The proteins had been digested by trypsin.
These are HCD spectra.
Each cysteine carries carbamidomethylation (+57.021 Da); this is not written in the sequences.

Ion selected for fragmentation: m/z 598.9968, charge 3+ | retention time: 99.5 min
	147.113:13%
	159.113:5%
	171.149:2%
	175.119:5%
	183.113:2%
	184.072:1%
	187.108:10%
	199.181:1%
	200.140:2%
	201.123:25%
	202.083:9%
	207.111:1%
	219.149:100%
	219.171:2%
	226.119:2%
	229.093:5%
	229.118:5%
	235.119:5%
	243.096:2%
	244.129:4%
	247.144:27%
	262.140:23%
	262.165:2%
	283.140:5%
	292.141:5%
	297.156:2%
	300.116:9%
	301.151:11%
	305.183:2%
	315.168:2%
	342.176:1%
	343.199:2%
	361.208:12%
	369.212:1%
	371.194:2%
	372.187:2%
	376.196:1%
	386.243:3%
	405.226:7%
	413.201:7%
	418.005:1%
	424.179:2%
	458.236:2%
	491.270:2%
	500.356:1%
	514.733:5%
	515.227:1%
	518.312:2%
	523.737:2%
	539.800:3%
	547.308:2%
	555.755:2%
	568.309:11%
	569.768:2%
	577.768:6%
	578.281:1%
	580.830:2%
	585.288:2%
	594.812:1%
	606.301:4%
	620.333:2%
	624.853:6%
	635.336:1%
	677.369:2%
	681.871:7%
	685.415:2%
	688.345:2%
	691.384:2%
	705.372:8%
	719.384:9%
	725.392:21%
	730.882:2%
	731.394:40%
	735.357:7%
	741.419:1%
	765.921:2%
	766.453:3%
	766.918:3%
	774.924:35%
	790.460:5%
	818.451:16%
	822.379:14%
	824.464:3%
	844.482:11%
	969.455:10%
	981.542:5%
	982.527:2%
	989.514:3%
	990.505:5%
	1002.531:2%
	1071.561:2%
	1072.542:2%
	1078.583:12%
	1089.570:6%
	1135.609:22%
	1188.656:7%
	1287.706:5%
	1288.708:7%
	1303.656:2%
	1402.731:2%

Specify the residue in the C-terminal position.
Lysine [K].

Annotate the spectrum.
[(147.113, "y1"), (262.140, "y2"), (361.208, "y3"), (547.308, "y5"), (731.394, "y7"), (844.482, "y8"), (981.542, "y9"), (491.270, "y9 2+"), (1078.583, "y10"), (539.800, "y10 2+"), (1135.609, "y11"), (568.309, "y11 2+"), (681.871, "y13 2+"), (725.392, "y14 2+"), (774.924, "y15 2+"), (824.464, "y16 2+"), (247.144, "b2"), (244.129, "y2-H2O"), (343.199, "y3-H2O"), (765.921, "y15-H2O 2+"), (219.149, "a2"), (159.113, "int VS-CO"), (184.072, "int SN-H2O"), (187.108, "int VS"), (202.083, "int SN"), (235.119, "int PH"), (283.140, "int VSN-H2O"), (292.141, "int GPH"), (297.156, "int SNI-H2O"), (301.151, "int VSN"), (315.168, "int SNI"), (371.194, "int PSSV"), (372.187, "int SNIG"), (405.226, "int IGPH"), (585.288, "int PSSVVD")]

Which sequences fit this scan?
1. FVVSNIGPHLPSSVVDK (almost certain, 99%)

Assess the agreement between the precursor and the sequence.
Calculated m/z 598.9965 implies an error of +0.5 ppm.